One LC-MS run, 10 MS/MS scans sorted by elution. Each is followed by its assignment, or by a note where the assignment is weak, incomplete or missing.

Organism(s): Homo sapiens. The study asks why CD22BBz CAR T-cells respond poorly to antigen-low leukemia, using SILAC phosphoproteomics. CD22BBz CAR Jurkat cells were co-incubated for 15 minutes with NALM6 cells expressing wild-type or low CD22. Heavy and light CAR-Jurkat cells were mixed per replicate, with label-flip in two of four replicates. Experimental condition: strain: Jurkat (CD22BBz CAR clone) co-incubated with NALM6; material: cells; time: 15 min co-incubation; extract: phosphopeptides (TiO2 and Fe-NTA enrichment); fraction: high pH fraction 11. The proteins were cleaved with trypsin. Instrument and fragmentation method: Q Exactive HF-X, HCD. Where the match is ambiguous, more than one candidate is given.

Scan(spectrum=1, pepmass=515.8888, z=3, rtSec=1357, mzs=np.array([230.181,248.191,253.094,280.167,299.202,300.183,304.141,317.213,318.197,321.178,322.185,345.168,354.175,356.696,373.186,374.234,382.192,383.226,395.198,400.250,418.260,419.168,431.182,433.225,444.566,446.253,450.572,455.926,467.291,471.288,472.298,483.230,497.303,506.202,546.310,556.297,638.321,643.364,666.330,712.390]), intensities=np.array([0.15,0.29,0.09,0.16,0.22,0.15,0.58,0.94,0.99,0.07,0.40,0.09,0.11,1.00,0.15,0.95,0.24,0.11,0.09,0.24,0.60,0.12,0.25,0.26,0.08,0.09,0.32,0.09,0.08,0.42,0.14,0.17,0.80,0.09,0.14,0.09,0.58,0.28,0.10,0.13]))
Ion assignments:
y2+ +HR[+6.0201] 318.197
y3+ +D 433.225
y4+ +L 546.310
y5+ +P 643.364
y5++ 322.185
y6-H3PO4+ 712.390
y6-H3PO4++ 356.696
b3-H3PO4+ 304.141
b4-H3PO4+ 419.168
b5-H3PO4+ 506.202
b6-H3PO4+ 638.321
prec-H3PO4+++ 483.230
Candidate sequences:
#1 S[+79.9663]PHDSK[+4.0251]S[+79.9663]PLDHR[+6.0201] (0.95)
Modified residues: phosphorylation on S1, a SILAC label on K6, phosphorylation on S7 and a heavy SILAC label on R12
Backbone bonds with an ion: 4 of 11
Species: Homo sapiens
Observed mass: 1544.645 Da
Residues the ladder does not order: S1-S7, H11-R12

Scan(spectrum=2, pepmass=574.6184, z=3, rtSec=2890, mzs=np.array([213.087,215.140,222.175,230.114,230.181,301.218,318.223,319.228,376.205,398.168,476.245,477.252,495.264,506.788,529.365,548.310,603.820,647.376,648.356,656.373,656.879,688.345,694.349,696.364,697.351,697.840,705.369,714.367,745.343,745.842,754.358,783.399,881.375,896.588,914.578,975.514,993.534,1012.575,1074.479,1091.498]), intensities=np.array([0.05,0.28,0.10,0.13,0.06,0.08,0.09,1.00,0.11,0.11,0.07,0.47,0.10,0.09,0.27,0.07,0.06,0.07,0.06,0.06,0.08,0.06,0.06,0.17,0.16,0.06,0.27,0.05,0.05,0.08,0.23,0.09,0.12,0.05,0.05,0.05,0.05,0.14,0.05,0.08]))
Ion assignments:
y2+ +AK[+4.0251] 222.175
y3+ +P 319.228
y5+ +PL 529.365
y6+ +S[+79.9663] 696.364
y7+ +S 783.399
y9+ +PK[+4.0251] 1012.575
y9++ 506.788
y13++ 754.358
b2+ +TL 215.140
y3-H2O+ 301.218
y10-H3PO4++ 548.310
y13-H3PO4++ 705.369
y13-NH3++ 745.842
internal PK[+4.0251] 230.181
internal PK[+4.0251]SS[+79.9663]PL 694.349
Candidate sequences:
#1 TLNAET[+79.9663]PK[+4.0251]SS[+79.9663]PLPAK[+4.0251] (0.95)
Modified residues: phosphorylation on T6, a SILAC label on K8, phosphorylation on S10 and a SILAC label on K15
Backbone bonds with an ion: 7 of 14
Species: Homo sapiens
Observed mass: 1720.833 Da
Residues the ladder does not order: T1-L2, N3-T6, P7-K8, P11-L12, A14-K15

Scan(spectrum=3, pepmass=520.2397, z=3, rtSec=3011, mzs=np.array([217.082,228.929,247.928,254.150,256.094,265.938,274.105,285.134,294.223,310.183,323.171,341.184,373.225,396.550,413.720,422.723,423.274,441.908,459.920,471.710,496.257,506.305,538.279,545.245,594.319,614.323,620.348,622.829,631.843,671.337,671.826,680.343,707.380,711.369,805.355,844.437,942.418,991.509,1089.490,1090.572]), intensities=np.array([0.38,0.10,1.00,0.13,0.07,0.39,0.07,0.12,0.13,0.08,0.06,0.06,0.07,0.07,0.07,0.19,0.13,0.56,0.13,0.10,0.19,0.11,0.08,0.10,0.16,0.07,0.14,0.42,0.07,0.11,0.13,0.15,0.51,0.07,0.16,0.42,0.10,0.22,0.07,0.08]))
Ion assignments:
y2+ +ER[+6.0201] 310.183
y3+ +L 423.274
y6+ +SNT[+79.9663] 805.355
y7+ +H 942.418
y7++ 471.710
y8+ +F 1089.490
y8++ 545.245
y11++ +GPV 671.826
b2+ +TD 217.082
b3+ +G 274.105
y4-H3PO4+ 506.305
y5-H3PO4+ 620.348
y6-H3PO4+ 707.380
y7-H3PO4+ 844.437
y7-H3PO4++ 422.723
y8-H3PO4+ 991.509
y8-H3PO4++ 496.257
y9-H3PO4+ 1090.572
y10-H3PO4++ 594.319
y11-H3PO4++ 622.829
y12-H3PO4++ 680.343
b3-H2O+ 256.094
internal GPV 254.150
internal FH 285.134
Candidate sequences:
#1 TDGPVFHSNT[+79.9663]LER[+6.0201] (0.95)
#2 TDGPVFHS[+79.9663]NTLER[+6.0201] (0.05)
The peaks do not settle the modification site.
Modified residues: phosphorylation on T10 and a heavy SILAC label on R13
Backbone bonds with an ion: 7 of 12
Species: Homo sapiens
Observed mass: 1557.697 Da
Residues the ladder does not order: T1-D2, P4-V5, S8-T10, E12-R13

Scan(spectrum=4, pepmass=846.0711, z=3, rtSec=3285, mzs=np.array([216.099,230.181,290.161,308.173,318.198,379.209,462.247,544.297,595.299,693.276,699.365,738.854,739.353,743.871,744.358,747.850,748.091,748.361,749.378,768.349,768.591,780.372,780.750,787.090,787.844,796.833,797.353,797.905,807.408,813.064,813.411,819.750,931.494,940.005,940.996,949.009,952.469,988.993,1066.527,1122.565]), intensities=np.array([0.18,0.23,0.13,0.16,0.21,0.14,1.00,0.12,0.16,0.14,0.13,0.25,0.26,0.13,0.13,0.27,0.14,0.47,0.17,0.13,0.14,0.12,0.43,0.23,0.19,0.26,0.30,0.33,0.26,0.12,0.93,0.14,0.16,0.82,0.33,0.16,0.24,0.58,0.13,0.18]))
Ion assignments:
y2+ +HR[+6.0201] 318.198
y4+ +PE 544.297
y8+ 952.469
y12++ 748.361
y17++ 988.993
b3+ +HGL 308.173
b4+ +A 379.209
y12-H2O++ 739.353
y17-H3PO4++ 940.005
y20-H3PO4++ 1122.565
b3-H2O+ 290.161
b5-H3PO4+ 462.247
b14-H3PO4++ 743.871
prec-H3PO4+++ 813.411
Candidate sequences:
#1 HGLAT[+79.9663]PPLSSTLR[+6.0201]S[+79.9663]PSHSPEHR[+6.0201] (0.65)
#2 HGLAT[+79.9663]PPLSSTLR[+6.0201]SPSHS[+79.9663]PEHR[+6.0201] (0.10)
The peaks do not settle the modification site.
Observed mass: 2535.191 Da

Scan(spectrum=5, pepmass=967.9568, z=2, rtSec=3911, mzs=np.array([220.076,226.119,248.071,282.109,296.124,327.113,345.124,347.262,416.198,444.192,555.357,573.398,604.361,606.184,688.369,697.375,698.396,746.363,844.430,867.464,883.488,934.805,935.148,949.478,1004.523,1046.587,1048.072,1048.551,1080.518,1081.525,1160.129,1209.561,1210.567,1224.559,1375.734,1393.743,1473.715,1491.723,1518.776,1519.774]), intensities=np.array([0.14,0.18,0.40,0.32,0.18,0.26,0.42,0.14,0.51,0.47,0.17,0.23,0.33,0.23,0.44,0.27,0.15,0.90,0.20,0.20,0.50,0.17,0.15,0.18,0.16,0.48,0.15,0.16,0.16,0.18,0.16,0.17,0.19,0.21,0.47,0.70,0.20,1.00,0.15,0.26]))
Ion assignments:
y5+ 555.357
y9+ 883.488
y12+ +SSS[+79.9663] 1224.559
y15+ +PGL 1491.723
y15++ 746.363
y17++ +PV 844.430
b2+ +C[+57.0215]S 248.071
b3+ +P 345.124
b4+ +V 444.192
y15-H3PO4+ 1393.743
y15-H2O+ 1473.715
y15-H3PO4++ 697.375
b3-H2O+ 327.113
a2+ 220.076
a4+ 416.198
Candidate sequences:
#1 C[+57.0215]SPVPGLSSS[+79.9663]PSGSPLHGK[+4.0251] (0.75)
#2 C[+57.0215]SPVPGLS[+79.9663]SSPSGSPLHGK[+4.0251] (0.05)
#3 C[+57.0215]SPVPGLSS[+79.9663]SPSGSPLHGK[+4.0251] (0.05)
The peaks do not settle the modification site.
Species: Homo sapiens
Observed mass: 1933.899 Da

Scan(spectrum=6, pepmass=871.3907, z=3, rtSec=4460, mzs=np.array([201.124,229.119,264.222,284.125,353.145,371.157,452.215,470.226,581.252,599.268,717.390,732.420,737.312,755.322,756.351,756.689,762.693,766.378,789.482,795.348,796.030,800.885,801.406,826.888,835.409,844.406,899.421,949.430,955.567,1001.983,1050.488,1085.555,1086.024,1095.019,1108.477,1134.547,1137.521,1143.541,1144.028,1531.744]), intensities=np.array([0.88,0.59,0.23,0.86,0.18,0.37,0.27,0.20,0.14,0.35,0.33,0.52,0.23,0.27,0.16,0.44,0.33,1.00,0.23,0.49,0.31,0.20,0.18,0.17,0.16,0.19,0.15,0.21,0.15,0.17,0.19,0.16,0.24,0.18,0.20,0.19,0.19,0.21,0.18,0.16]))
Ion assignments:
y2+ +LK[+4.0251] 264.222
y6+ 732.420
y7+ +S[+79.9663] 899.421
y9+ +TH 1137.521
y13+ 1531.744
y13++ 766.378
y19++ 1108.477
y21+++ +PA 795.348
b2+ +VE 229.119
b6+ 599.268
y13-H3PO4++ 717.390
y14-H3PO4++ 800.885
y15-H3PO4++ 844.406
y18-H3PO4++ 1001.983
y21-H3PO4++ 1143.541
b6-H2O+ 581.252
a2+ 201.124
internal PAD 284.125
internal PADS 371.157
internal PADSV 470.226
Candidate sequences:
#1 VEPADSVESS[+79.9663]PPSITHS[+79.9663]PQNELK[+4.0251] (0.95)
Modified residues: phosphorylation on S10, phosphorylation on S17 and a SILAC label on K23
Backbone bonds with an ion: 8 of 22
Species: Homo sapiens
Observed mass: 2611.150 Da
Residues the ladder does not order: V1-E2, P3-A4, D5-S6, V7-S10, P11-I14, T15-H16, P18-E21, L22-K23

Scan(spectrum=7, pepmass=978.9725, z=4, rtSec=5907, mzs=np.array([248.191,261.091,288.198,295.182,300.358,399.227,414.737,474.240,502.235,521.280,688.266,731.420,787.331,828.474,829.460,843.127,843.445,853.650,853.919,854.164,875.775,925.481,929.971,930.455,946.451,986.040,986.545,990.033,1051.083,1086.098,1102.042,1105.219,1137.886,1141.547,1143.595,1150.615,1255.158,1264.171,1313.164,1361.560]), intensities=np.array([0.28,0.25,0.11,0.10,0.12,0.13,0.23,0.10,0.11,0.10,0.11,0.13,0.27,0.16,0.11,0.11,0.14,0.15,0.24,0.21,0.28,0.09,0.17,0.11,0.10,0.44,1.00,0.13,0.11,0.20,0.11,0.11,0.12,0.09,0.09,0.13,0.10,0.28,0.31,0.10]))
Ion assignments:
y2+ +HK[+4.0251] 288.198
y23++ 1313.164
y23+++ 875.775
y30+++ 1137.886
b2+ +ME 261.091
b5+ +LGA 502.235
y23-H3PO4++ 1264.171
a5+ 474.240
internal PEEM[+15.9949]GQ 688.266
Candidate sequences:
#1 MELGAPEEM[+15.9949]GQVPPLDSR[+6.0201]PSS[+79.9663]PALYFTHDASLVHK[+4.0251] (0.20)
#2 MELGAPEEM[+15.9949]GQVPPLDSR[+6.0201]PSSPALYFTHDAS[+79.9663]LVHK[+4.0251] (0.20)
#3 MELGAPEEM[+15.9949]GQVPPLDSR[+6.0201]PSSPALYFT[+79.9663]HDASLVHK[+4.0251] (0.05)
#4 MELGAPEEM[+15.9949]GQVPPLDSR[+6.0201]PS[+79.9663]SPALYFTHDASLVHK[+4.0251] (0.05)
The peaks do not settle the modification site.
Observed mass: 3911.861 Da

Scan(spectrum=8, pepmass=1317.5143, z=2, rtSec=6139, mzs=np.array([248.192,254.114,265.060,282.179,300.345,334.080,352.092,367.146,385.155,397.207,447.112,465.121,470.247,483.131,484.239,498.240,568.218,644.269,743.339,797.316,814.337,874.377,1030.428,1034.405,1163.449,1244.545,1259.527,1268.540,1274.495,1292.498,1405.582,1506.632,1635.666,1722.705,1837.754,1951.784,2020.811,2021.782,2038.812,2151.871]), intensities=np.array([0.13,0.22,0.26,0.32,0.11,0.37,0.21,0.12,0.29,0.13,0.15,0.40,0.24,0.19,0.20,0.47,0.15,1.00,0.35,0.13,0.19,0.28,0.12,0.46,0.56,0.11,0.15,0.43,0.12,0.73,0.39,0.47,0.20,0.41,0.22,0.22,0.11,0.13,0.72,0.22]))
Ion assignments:
y2+ +MK[+4.0251] 282.179
y3+ +D 397.207
y4+ +S 484.239
y5+ +C[+57.0215] 644.269
y6+ +V 743.339
y7+ +M 874.377
y8+ +C[+57.0215] 1034.405
y9+ +E 1163.449
y10+ +E 1292.498
y11+ +L 1405.582
y12+ +T 1506.632
y13+ +E 1635.666
y14+ +S 1722.705
y16+ +ND 1951.784
y17+ +S 2038.812
y18+ +I 2151.871
b2+ +S[+79.9663]P 265.060
b3+ +S 352.092
b4+ +M 483.131
y10-H2O+ 1274.495
y17-H2O+ 2020.811
y17-NH3+ 2021.782
b3-H3PO4+ 254.114
b3-H2O+ 334.080
b4-H3PO4+ 385.155
b4-H2O+ 465.121
b5-H3PO4+ 498.240
b8-H3PO4+ 814.337
b10-H3PO4+ 1030.428
b12-H3PO4+ 1244.545
Candidate sequences:
#1 S[+79.9663]PSMISNDSETLEEC[+57.0215]MVC[+57.0215]SDMK[+4.0251] (0.95)
Modified residues: phosphorylation on S1, carbamidomethylation on C15, carbamidomethylation on C18 and a SILAC label on K22
Backbone bonds with an ion: 18 of 21
Species: Homo sapiens
Observed mass: 2633.014 Da
Residues the ladder does not order: S1-P2, N7-D8, M21-K22

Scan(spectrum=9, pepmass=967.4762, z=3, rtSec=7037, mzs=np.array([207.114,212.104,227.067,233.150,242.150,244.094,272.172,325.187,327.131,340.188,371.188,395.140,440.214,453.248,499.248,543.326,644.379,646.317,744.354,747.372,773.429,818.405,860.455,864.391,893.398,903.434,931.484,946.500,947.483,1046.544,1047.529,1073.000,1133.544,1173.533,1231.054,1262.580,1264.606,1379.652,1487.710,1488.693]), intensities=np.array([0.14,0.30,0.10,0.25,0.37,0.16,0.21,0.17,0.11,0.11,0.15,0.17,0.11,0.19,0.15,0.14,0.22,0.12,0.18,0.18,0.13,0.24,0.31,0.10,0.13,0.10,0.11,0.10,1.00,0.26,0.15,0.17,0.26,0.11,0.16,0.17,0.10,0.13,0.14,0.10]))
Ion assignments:
y2+ +TL 233.150
b2+ +LQ 242.150
b3+ +E 371.188
b18++ 1073.000
y18-NH3++ 1047.529
b15-H2O++ 893.398
Candidate sequences:
#1 LQEAANYIES[+79.9663]PDR[+6.0201]ETILDPNLQATL (0.45)
#2 LQEAANYIESPDR[+6.0201]ET[+79.9663]ILDPNLQATL (0.10)
#3 LQEAANY[+79.9663]IESPDR[+6.0201]ETILDPNLQATL (0.05)
The peaks do not settle the modification site.
Observed mass: 2899.407 Da

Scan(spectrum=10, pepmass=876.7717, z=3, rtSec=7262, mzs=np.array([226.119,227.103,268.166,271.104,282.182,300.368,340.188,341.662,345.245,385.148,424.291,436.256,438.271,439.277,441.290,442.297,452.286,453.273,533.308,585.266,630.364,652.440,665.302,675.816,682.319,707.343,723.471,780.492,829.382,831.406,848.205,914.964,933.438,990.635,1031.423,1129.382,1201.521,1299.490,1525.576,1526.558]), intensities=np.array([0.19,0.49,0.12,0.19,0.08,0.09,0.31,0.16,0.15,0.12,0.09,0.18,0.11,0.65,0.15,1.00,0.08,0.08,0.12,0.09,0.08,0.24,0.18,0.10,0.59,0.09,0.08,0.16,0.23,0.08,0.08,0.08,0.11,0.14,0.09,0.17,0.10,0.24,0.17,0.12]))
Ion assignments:
y3+ +PPK[+4.0251] 345.245
y4+ +P 442.297
y6+ +PL 652.440
y7+ +A 723.471
y8+ +G 780.492
y9++ +P 439.277
y10+ +L 990.635
b3+ +GIP 268.166
b5+ +LA 452.286
b12+ 1299.490
b14+ +PE 1525.576
b12-H3PO4+ 1201.521
a5+ 424.291
internal PGA 226.119
internal PE 227.103
internal PLA 282.182
internal PEL 340.188
internal PGAPL 436.256
internal PELL 453.273
internal PGAPLP 533.308
Candidate sequences:
#1 GIPLAT[+79.9663]GDTS[+79.9663]PEPELLPGAPLPPPK[+4.0251] (0.40)
#2 GIPLATGDT[+79.9663]S[+79.9663]PEPELLPGAPLPPPK[+4.0251] (0.40)
#3 GIPLAT[+79.9663]GDT[+79.9663]SPEPELLPGAPLPPPK[+4.0251] (0.05)
The peaks do not settle the modification site.
Species: Homo sapiens
Observed mass: 2627.293 Da